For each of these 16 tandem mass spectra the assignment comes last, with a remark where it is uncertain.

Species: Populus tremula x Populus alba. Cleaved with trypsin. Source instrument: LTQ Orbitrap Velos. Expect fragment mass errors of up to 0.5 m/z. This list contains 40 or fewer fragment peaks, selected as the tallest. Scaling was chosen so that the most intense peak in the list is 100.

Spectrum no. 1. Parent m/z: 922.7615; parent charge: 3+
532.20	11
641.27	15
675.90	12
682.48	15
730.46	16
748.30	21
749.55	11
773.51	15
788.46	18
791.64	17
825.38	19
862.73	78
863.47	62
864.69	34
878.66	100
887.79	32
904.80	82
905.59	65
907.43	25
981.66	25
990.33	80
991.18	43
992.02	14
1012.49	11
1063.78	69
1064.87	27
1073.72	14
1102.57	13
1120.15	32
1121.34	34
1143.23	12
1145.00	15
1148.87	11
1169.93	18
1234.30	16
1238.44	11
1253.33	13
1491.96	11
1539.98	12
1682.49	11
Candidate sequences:
1) VAEEVIFGQENVTTGASNDFM[+15.9949]QVSR with a sodium ion in place of a proton (+21.982 Da) (unlocalised) 40%
Peak labels:
532.20	11	?
641.27	15	b6+
675.90	12	?
682.48	15	?
730.46	16	?
748.30	21	?
749.55	11	?
773.51	15	?
788.46	18	b7+
791.64	17	?
825.38	19	b16-H2O++
862.73	78	?
863.47	62	?
864.69	34	?
878.66	100	?
887.79	32	?
904.80	82	?
905.59	65	?
907.43	25	?
981.66	25	?
990.33	80	y18++
991.18	43	?
992.02	14	?
1012.49	11	y8+
1063.78	69	y19++
1064.87	27	?
1073.72	14	?
1102.57	13	?
1120.15	32	y20++
1121.34	34	?
1143.23	12	?
1145.00	15	?
1148.87	11	?
1169.93	18	y21++
1234.30	16	y22++
1238.44	11	b11+
1253.33	13	b23++
1491.96	11	?
1539.98	12	b14+
1682.49	11	?

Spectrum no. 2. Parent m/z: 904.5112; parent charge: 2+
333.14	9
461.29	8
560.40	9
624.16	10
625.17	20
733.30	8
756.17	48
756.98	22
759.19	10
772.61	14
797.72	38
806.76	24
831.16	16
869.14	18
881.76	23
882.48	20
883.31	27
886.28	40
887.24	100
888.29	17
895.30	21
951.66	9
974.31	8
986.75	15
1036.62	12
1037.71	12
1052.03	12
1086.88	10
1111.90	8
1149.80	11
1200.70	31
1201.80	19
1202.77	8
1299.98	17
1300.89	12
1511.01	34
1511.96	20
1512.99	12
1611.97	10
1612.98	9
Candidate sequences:
1) VPTPNVS[+27.9949]VVDLVVQVSK 85%
Formula: C81H138N20O26
Precursor mass error: -0.7 ppm
Peak labels:
333.14	9	y3+
461.29	8	y4+
560.40	9	y5+
624.16	10	?
625.17	20	?
733.30	8	?
756.17	48	y14++
756.98	22	?
759.19	10	?
772.61	14	y7+
797.72	38	y15-H2O++
806.76	24	y15++
831.16	16	?
869.14	18	?
881.76	23	?
882.48	20	?
883.31	27	?
886.28	40	?
887.24	100	y8+
888.29	17	y8+ iso1
895.30	21	?
951.66	9	?
974.31	8	?
986.75	15	y9+
1036.62	12	b10+
1037.71	12	?
1052.03	12	?
1086.88	10	?
1111.90	8	?
1149.80	11	b11+
1200.70	31	y11+
1201.80	19	y11+ iso1
1202.77	8	?
1299.98	17	y12+
1300.89	12	y12+ iso1
1511.01	34	y14+
1511.96	20	y14+ iso1
1512.99	12	?
1611.97	10	y15+
1612.98	9	y15+ iso1

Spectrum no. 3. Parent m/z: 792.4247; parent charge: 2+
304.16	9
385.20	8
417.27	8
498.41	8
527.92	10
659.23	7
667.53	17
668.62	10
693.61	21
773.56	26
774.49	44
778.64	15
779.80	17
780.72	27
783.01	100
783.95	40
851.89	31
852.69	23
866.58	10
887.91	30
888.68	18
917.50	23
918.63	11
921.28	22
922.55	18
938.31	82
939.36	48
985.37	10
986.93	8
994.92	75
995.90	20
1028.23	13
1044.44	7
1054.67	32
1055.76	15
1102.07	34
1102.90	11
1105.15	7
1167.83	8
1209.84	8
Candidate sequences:
1) [+27.9949]-QFLLHIATGAEVEK 85%
Formula: C72H114N18O22
Precursor mass error: -0.4 ppm
Peak labels:
304.16	9	b2+
385.20	8	?
417.27	8	b3+
498.41	8	?
527.92	10	y10++
659.23	7	?
667.53	17	b5+
668.62	10	?
693.61	21	?
773.56	26	?
774.49	44	?
778.64	15	?
779.80	17	?
780.72	27	b6+
783.01	100	precursor-H2O++
783.95	40	?
851.89	31	?
852.69	23	?
866.58	10	?
887.91	30	?
888.68	18	?
917.50	23	y9+
918.63	11	y9+ iso1
921.28	22	?
922.55	18	?
938.31	82	?
939.36	48	?
985.37	10	?
986.93	8	?
994.92	75	?
995.90	20	?
1028.23	13	?
1044.44	7	?
1054.67	32	y10+
1055.76	15	y10+ iso1
1102.07	34	?
1102.90	11	?
1105.15	7	?
1167.83	8	y11+
1209.84	8	b11+

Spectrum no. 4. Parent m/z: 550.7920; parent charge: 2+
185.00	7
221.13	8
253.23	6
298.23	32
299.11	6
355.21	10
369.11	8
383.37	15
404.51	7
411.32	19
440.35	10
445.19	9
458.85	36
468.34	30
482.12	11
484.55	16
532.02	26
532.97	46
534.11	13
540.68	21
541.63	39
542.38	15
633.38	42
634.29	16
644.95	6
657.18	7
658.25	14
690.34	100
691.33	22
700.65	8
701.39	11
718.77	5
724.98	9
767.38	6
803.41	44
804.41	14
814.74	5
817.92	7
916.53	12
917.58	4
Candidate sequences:
1) IAILGPN[+0.9840]GC[+57.0215]GK 40%
2) IAIIGPN[+0.9840]GC[+57.0215]GK 40%
Peak labels (first sequence):
185.00	7	?
221.13	8	?
253.23	6	?
298.23	32	b3+
299.11	6	?
355.21	10	?
369.11	8	?
383.37	15	a4+
404.51	7	?
411.32	19	b4+
440.35	10	a5+
445.19	9	?
458.85	36	y9++
468.34	30	b5+
482.12	11	?
484.55	16	?
532.02	26	?
532.97	46	?
534.11	13	?
540.68	21	?
541.63	39	precursor-H2O++
542.38	15	?
633.38	42	y6+
634.29	16	y6+ iso1
644.95	6	?
657.18	7	?
658.25	14	?
690.34	100	y7+
691.33	22	y7+ iso1
700.65	8	?
701.39	11	?
718.77	5	?
724.98	9	?
767.38	6	?
803.41	44	y8+
804.41	14	y8+ iso1
814.74	5	?
817.92	7	?
916.53	12	y9+
917.58	4	y9+ iso1

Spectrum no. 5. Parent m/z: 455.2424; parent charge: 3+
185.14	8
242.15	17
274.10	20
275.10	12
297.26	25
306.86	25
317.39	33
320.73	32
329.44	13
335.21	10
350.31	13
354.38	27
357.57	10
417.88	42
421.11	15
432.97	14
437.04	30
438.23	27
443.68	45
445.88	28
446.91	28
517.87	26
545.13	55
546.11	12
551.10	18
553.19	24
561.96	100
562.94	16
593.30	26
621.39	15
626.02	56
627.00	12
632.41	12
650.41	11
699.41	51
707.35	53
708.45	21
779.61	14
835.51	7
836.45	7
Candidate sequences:
1) IKTWQGGN[+0.9840]GFVR 98%
Formula: C62H94N18O17
Precursor mass error: +0.7 ppm
Peak labels:
185.14	8	?
242.15	17	b2+
274.10	20	y2+
275.10	12	?
297.26	25	y5++
306.86	25	?
317.39	33	?
320.73	32	?
329.44	13	b5++
335.21	10	?
350.31	13	?
354.38	27	y7++
357.57	10	b6++
417.88	42	y11+++ or y8++
421.11	15	y3+
432.97	14	?
437.04	30	?
438.23	27	?
443.68	45	b8++
445.88	28	?
446.91	28	?
517.87	26	?
545.13	55	?
546.11	12	?
551.10	18	?
553.19	24	?
561.96	100	y10++
562.94	16	?
593.30	26	y5+
621.39	15	?
626.02	56	y11++
627.00	12	?
632.41	12	?
650.41	11	y6+
699.41	51	?
707.35	53	y7+
708.45	21	y7+ iso1
779.61	14	?
835.51	7	y8+
836.45	7	?

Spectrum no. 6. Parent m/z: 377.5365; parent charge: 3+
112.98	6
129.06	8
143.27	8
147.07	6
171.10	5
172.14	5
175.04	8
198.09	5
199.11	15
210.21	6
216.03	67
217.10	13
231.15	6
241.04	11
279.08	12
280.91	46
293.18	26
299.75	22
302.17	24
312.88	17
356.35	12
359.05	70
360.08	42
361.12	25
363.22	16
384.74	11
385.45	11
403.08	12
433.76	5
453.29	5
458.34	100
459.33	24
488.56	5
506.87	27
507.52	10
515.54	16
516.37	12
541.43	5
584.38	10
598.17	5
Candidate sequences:
1) TNFGIGH[+57.0215]SIK 70%
Peak labels:
112.98	6	?
129.06	8	y1-H2O+
143.27	8	?
147.07	6	y1+
171.10	5	?
172.14	5	?
175.04	8	?
198.09	5	b2-H2O+
199.11	15	b2-NH3+
210.21	6	?
216.03	67	b2+
217.10	13	?
231.15	6	?
241.04	11	?
279.08	12	?
280.91	46	?
293.18	26	?
299.75	22	y5++
302.17	24	?
312.88	17	?
356.35	12	y6++
359.05	70	?
360.08	42	?
361.12	25	?
363.22	16	b3+
384.74	11	y7++
385.45	11	?
403.08	12	b4-NH3+
433.76	5	?
453.29	5	?
458.34	100	y8++
459.33	24	?
488.56	5	?
506.87	27	?
507.52	10	?
515.54	16	y9++
516.37	12	?
541.43	5	y4+
584.38	10	?
598.17	5	y5+

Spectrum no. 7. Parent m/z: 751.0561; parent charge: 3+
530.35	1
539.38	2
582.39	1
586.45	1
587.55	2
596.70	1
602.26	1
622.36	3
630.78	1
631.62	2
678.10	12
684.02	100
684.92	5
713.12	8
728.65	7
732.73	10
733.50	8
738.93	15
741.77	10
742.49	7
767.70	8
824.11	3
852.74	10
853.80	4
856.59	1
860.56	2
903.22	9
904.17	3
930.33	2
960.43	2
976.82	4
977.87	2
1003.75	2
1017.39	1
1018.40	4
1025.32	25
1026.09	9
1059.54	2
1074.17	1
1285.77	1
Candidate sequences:
1) NSPFTGIC[+57.0215]LSNINLHGVPGPR as its M+1 isotope 98%
Formula: C98H156N30O29S
Peak labels:
530.35	1	?
539.38	2	b10++
582.39	1	?
586.45	1	?
587.55	2	?
596.70	1	?
602.26	1	?
622.36	3	?
630.78	1	?
631.62	2	?
678.10	12	?
684.02	100	y19+++
684.92	5	?
713.12	8	?
728.65	7	?
732.73	10	?
733.50	8	?
738.93	15	?
741.77	10	?
742.49	7	?
767.70	8	y14++
824.11	3	y15++
852.74	10	y16++
853.80	4	?
856.59	1	?
860.56	2	?
903.22	9	y17++
904.17	3	?
930.33	2	?
960.43	2	?
976.82	4	y18++
977.87	2	?
1003.75	2	?
1017.39	1	?
1018.40	4	?
1025.32	25	y19++
1026.09	9	?
1059.54	2	?
1074.17	1	?
1285.77	1	?

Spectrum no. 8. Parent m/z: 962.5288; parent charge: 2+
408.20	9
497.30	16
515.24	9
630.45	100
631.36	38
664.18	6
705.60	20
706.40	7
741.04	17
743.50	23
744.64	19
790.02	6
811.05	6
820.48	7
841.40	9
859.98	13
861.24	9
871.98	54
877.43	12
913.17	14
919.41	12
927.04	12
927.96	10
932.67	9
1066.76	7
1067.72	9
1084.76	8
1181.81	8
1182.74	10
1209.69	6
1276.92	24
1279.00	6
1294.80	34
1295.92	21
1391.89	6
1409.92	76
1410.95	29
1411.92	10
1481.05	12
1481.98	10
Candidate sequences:
1) TAASLAPEVQNVIPSGLTR 90%
Formula: C83H142N24O28
Precursor mass error: +0.3 ppm
Peak labels:
408.20	9	?
497.30	16	b6-H2O+
515.24	9	b6+
630.45	100	y6+
631.36	38	y6+ iso1
664.18	6	?
705.60	20	y13++
706.40	7	?
741.04	17	y14++
743.50	23	y7+
744.64	19	?
790.02	6	?
811.05	6	?
820.48	7	?
841.40	9	y16++
859.98	13	?
861.24	9	?
871.98	54	?
877.43	12	?
913.17	14	?
919.41	12	?
927.04	12	?
927.96	10	?
932.67	9	?
1066.76	7	y10-H2O+
1067.72	9	y10-NH3+
1084.76	8	y10+
1181.81	8	b12+
1182.74	10	?
1209.69	6	?
1276.92	24	b13-H2O+
1279.00	6	?
1294.80	34	b13+
1295.92	21	b13+ iso1
1391.89	6	?
1409.92	76	y13+
1410.95	29	y13+ iso1
1411.92	10	?
1481.05	12	y14+
1481.98	10	y14+ iso1

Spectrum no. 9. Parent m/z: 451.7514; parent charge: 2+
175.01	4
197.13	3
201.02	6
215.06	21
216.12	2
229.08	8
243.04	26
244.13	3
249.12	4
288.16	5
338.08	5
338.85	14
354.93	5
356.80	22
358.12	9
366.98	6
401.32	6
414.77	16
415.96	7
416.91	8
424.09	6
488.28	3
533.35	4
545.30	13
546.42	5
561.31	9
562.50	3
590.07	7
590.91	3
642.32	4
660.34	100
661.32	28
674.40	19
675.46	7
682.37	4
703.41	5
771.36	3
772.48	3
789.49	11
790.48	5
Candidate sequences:
1) IEN[+0.9840]GSLLR 99%
Formula: C38H67N11O14
Precursor mass error: +1.5 ppm
Peak labels:
175.01	4	y1+
197.13	3	?
201.02	6	?
215.06	21	a2+
216.12	2	?
229.08	8	?
243.04	26	b2+
244.13	3	?
249.12	4	?
288.16	5	y2+
338.08	5	?
338.85	14	?
354.93	5	?
356.80	22	?
358.12	9	b3+
366.98	6	?
401.32	6	y3+
414.77	16	?
415.96	7	?
416.91	8	?
424.09	6	?
488.28	3	y4+
533.35	4	?
545.30	13	y5+
546.42	5	y5+ iso1
561.31	9	?
562.50	3	?
590.07	7	?
590.91	3	?
642.32	4	y6-H2O+
660.34	100	y6+
661.32	28	y6+ iso1
674.40	19	?
675.46	7	?
682.37	4	?
703.41	5	?
771.36	3	y7-H2O+
772.48	3	?
789.49	11	y7+
790.48	5	y7+ iso1

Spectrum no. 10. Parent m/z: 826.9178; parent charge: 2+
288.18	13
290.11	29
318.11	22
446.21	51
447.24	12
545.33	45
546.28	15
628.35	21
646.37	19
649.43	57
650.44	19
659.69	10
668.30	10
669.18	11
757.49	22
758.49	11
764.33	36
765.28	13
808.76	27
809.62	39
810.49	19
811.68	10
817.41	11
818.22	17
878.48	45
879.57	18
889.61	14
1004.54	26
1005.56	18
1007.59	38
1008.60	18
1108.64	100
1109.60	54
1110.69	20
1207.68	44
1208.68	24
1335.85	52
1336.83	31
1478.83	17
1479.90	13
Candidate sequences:
1) [+57.0215]-FLQVTENDPTYLR 70%
Peak labels:
288.18	13	y2+
290.11	29	a2+
318.11	22	b2+
446.21	51	b3+
447.24	12	b3+ iso1
545.33	45	b4+
546.28	15	b4+ iso1
628.35	21	b5-H2O+
646.37	19	b5+
649.43	57	y5+
650.44	19	y5+ iso1
659.69	10	?
668.30	10	y11++
669.18	11	?
757.49	22	b6-H2O+
758.49	11	b6-H2O+ iso1
764.33	36	y6+
765.28	13	y6+ iso1
808.76	27	?
809.62	39	?
810.49	19	?
811.68	10	?
817.41	11	?
818.22	17	precursor-H2O++
878.48	45	y7+
879.57	18	y7+ iso1
889.61	14	b7+
1004.54	26	b8+
1005.56	18	b8+ iso1
1007.59	38	y8+
1008.60	18	y8+ iso1
1108.64	100	y9+
1109.60	54	y9+ iso1
1110.69	20	?
1207.68	44	y10+
1208.68	24	y10+ iso1
1335.85	52	y11+
1336.83	31	y11+ iso1
1478.83	17	b12+
1479.90	13	b12+ iso1

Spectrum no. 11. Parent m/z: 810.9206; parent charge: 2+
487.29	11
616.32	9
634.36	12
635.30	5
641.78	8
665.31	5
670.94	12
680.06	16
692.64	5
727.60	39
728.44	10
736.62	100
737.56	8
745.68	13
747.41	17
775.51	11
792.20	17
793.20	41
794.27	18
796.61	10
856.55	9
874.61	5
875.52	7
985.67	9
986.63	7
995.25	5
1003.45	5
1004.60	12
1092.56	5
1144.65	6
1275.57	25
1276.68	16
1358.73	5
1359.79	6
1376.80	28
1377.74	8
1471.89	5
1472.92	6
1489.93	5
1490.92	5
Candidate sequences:
1) [+27.9949]-ELDTFLQESALTLI 85%
Formula: C73H117N15O26
Precursor mass error: -1.7 ppm
Peak labels:
487.29	11	b4+
616.32	9	b5-H2O+
634.36	12	b5+
635.30	5	b5+ iso1
641.78	8	?
665.31	5	?
670.94	12	?
680.06	16	?
692.64	5	?
727.60	39	?
728.44	10	?
736.62	100	?
737.56	8	?
745.68	13	?
747.41	17	b6+
775.51	11	?
792.20	17	?
793.20	41	?
794.27	18	?
796.61	10	?
856.55	9	y8-H2O+
874.61	5	y8+
875.52	7	b7+
985.67	9	?
986.63	7	?
995.25	5	?
1003.45	5	?
1004.60	12	b8+
1092.56	5	?
1144.65	6	b10-H2O+
1275.57	25	b11+
1276.68	16	b11+ iso1
1358.73	5	b12-H2O+
1359.79	6	b12-NH3+
1376.80	28	b12+
1377.74	8	b12+ iso1
1471.89	5	b13-H2O+
1472.92	6	b13-NH3+
1489.93	5	b13+
1490.92	5	b13+ iso1

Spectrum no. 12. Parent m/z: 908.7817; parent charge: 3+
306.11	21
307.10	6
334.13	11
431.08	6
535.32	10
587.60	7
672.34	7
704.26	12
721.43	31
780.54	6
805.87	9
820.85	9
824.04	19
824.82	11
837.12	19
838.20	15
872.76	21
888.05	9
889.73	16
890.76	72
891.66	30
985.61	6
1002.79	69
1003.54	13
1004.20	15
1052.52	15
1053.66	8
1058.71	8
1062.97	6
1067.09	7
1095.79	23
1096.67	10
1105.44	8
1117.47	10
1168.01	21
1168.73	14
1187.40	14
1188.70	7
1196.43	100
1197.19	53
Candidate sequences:
1) [+57.0215]-YLGGSGEPAYPGGPLFNPLGFGKDEK 35%
Peak labels:
306.11	21	a2+
307.10	6	?
334.13	11	b2+
431.08	6	?
535.32	10	b5+
587.60	7	?
672.34	7	?
704.26	12	?
721.43	31	b7+
780.54	6	y7+
805.87	9	?
820.85	9	?
824.04	19	?
824.82	11	?
837.12	19	y16++
838.20	15	?
872.76	21	?
888.05	9	?
889.73	16	?
890.76	72	?
891.66	30	?
985.61	6	?
1002.79	69	y19++
1003.54	13	?
1004.20	15	?
1052.52	15	b10+
1053.66	8	b10+ iso1
1058.71	8	?
1062.97	6	?
1067.09	7	y20++
1095.79	23	y21++
1096.67	10	?
1105.44	8	?
1117.47	10	?
1168.01	21	y23++ or b23++
1168.73	14	?
1187.40	14	?
1188.70	7	b12-H2O+
1196.43	100	y24++
1197.19	53	?

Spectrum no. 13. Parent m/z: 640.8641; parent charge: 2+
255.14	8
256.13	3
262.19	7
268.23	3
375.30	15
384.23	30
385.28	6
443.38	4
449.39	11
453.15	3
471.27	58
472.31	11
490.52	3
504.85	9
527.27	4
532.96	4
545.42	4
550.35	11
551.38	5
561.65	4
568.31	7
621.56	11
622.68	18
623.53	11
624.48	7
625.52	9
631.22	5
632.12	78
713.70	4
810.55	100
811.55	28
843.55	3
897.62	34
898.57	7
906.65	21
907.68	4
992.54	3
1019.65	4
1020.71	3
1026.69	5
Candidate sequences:
1) [+27.9949]-LIESPAPGIISR 90%
Formula: C57H97N15O18
Precursor mass error: +0.0 ppm
Peak labels:
255.14	8	b2+
256.13	3	?
262.19	7	y2+
268.23	3	?
375.30	15	y3+
384.23	30	b3+
385.28	6	b3+ iso1
443.38	4	a4+
449.39	11	y9++
453.15	3	b4-H2O+
471.27	58	b4+
472.31	11	b4+ iso1
490.52	3	?
504.85	9	y10-H2O++
527.27	4	?
532.96	4	?
545.42	4	y5+
550.35	11	b5-H2O+
551.38	5	b5-H2O+ iso1
561.65	4	?
568.31	7	b5+
621.56	11	?
622.68	18	?
623.53	11	?
624.48	7	?
625.52	9	?
631.22	5	?
632.12	78	precursor-H2O++
713.70	4	?
810.55	100	y8+
811.55	28	y8+ iso1
843.55	3	?
897.62	34	y9+
898.57	7	y9+ iso1
906.65	21	b9+
907.68	4	b9+ iso1
992.54	3	?
1019.65	4	b10+
1020.71	3	b10+ iso1
1026.69	5	y10+

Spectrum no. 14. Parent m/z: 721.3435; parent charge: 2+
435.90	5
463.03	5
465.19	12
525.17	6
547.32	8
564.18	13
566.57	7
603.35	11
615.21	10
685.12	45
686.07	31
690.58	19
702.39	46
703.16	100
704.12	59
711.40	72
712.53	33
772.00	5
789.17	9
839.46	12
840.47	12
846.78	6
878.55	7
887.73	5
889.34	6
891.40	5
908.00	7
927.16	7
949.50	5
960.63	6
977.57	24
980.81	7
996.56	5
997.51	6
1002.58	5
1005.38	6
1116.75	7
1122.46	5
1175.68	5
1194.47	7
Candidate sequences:
1) LIVNYQFVNC[+57.0215]GD 99%
Formula: C64H96N16O20S
Precursor mass error: +1.2 ppm
Peak labels:
435.90	5	?
463.03	5	?
465.19	12	y4+
525.17	6	?
547.32	8	y5-NH3+
564.18	13	y5+
566.57	7	?
603.35	11	b5+
615.21	10	?
685.12	45	?
686.07	31	?
690.58	19	?
702.39	46	?
703.16	100	?
704.12	59	?
711.40	72	y6+
712.53	33	?
772.00	5	?
789.17	9	?
839.46	12	y7+
840.47	12	?
846.78	6	?
878.55	7	b7+
887.73	5	?
889.34	6	?
891.40	5	?
908.00	7	?
927.16	7	?
949.50	5	?
960.63	6	b8-NH3+
977.57	24	b8+
980.81	7	?
996.56	5	?
997.51	6	?
1002.58	5	y8+
1005.38	6	?
1116.75	7	?
1122.46	5	?
1175.68	5	?
1194.47	7	?

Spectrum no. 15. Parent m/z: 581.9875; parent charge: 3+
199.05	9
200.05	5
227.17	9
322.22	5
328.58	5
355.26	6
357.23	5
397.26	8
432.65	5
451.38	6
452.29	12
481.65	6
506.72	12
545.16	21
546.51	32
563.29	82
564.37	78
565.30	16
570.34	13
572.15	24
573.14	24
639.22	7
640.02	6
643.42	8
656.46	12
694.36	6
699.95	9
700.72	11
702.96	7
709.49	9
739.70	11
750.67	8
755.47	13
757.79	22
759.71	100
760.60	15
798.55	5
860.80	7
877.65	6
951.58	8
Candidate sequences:
1) LIIQIDGTIVAPDEPK and a sodium ion in place of a proton (+21.982 Da), position not fixed by the fragments 40%
Peak labels:
199.05	9	?
200.05	5	?
227.17	9	b2+ or y2-NH3+
322.22	5	b3-H2O+
328.58	5	?
355.26	6	y3-H2O+
357.23	5	?
397.26	8	?
432.65	5	?
451.38	6	b4-NH3+
452.29	12	?
481.65	6	?
506.72	12	?
545.16	21	b10++
546.51	32	?
563.29	82	?
564.37	78	?
565.30	16	?
570.34	13	?
572.15	24	?
573.14	24	?
639.22	7	?
640.02	6	?
643.42	8	?
656.46	12	y6+
694.36	6	?
699.95	9	?
700.72	11	?
702.96	7	y13++
709.49	9	?
739.70	11	?
750.67	8	?
755.47	13	y7+
757.79	22	?
759.71	100	y14++
760.60	15	?
798.55	5	?
860.80	7	?
877.65	6	?
951.58	8	y9-H2O+

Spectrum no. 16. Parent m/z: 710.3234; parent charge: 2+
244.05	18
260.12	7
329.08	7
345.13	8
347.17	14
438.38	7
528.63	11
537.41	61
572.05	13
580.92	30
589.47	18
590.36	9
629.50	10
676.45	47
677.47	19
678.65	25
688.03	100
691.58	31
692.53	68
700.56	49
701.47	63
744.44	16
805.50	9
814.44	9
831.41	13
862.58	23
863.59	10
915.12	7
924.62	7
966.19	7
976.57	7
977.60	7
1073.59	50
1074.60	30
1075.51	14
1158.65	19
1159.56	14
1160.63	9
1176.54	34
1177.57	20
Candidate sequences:
1) SGDSPNGESPFTPK 99%
Formula: C60H90N16O24
Precursor mass error: +0.6 ppm
Peak labels:
244.05	18	?
260.12	7	b3+
329.08	7	b4-H2O+
345.13	8	?
347.17	14	b4+
438.38	7	?
528.63	11	?
537.41	61	y10++
572.05	13	y11-H2O++
580.92	30	y11++
589.47	18	y5+
590.36	9	y5+ iso1
629.50	10	y12-H2O++
676.45	47	y6+
677.47	19	y6+ iso1
678.65	25	?
688.03	100	?
691.58	31	?
692.53	68	?
700.56	49	?
701.47	63	precursor-H2O++
744.44	16	b8+
805.50	9	y7+
814.44	9	b9-NH3+
831.41	13	b9+
862.58	23	y8+
863.59	10	y8+ iso1
915.12	7	?
924.62	7	?
966.19	7	?
976.57	7	y9+
977.60	7	?
1073.59	50	y10+
1074.60	30	y10+ iso1
1075.51	14	b11+
1158.65	19	?
1159.56	14	?
1160.63	9	y11+
1176.54	34	b12+
1177.57	20	b12+ iso1